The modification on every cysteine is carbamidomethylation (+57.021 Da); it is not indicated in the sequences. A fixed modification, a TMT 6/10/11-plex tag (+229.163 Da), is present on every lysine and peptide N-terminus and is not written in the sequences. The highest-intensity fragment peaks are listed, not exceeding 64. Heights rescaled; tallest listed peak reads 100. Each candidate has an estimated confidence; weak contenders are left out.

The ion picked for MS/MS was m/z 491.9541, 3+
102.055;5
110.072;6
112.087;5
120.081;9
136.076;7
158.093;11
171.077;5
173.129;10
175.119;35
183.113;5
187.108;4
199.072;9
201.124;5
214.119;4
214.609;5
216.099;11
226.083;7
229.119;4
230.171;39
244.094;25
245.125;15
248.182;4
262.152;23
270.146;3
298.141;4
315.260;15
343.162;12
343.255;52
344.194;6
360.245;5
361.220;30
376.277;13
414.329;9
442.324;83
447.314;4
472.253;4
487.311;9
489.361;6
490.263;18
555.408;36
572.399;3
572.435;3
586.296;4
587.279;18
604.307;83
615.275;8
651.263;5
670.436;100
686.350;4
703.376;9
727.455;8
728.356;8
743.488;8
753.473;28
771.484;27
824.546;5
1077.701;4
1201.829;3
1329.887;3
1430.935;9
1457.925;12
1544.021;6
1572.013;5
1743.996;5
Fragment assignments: 175.119 y1; 262.152 y2; 361.220 y3; 490.263 y4; 604.307 y5; 703.376 y6; 343.255 b1; 442.324 b2; 555.408 b3; 670.436 b4; 771.484 b5; 158.093 y1-NH3; 245.125 y2-NH3; 344.194 y3-NH3; 472.253 y4-H2O; 586.296 y5-H2O; 587.279 y5-NH3; 686.350 y6-NH3; 753.473 b5-H2O; 315.260 a1; 414.329 a2; 743.488 a5; 173.129 TV-CO internal; 183.113 TV-H2O internal; 187.108 VS internal; 201.124 TV internal; 214.119 VN internal; 216.099 NE-CO internal; 226.083 NE-H2O internal; 229.119 LD internal; 244.094 NE internal; 343.162 VNE internal; 102.055 immonium E; 112.087 immonium R-NH3; 230.171 whole tag
Best hit: LVLDTVNEVSR
Assignment confidence: 0.99
Formula: C61[13C]4H113N16[15N]O21; Calculated mass: 1472.8401 Da; Precursor mass error: +0.2 ppm; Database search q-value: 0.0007; Organism: Homo sapiens; Measured neutral mass: 1472.840 Da; Residues whose order the peaks leave open: none

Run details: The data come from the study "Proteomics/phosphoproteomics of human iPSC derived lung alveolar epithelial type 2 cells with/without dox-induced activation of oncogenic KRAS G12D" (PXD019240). Organism(s): Homo sapiens. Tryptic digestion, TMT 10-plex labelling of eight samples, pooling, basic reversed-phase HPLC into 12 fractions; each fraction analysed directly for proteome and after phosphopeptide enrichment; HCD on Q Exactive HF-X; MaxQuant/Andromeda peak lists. Proteolytic enzyme: trypsin. Instrument: Q Exactive HF-X. The software merged each recognised isotope cluster into one peak at charge 1.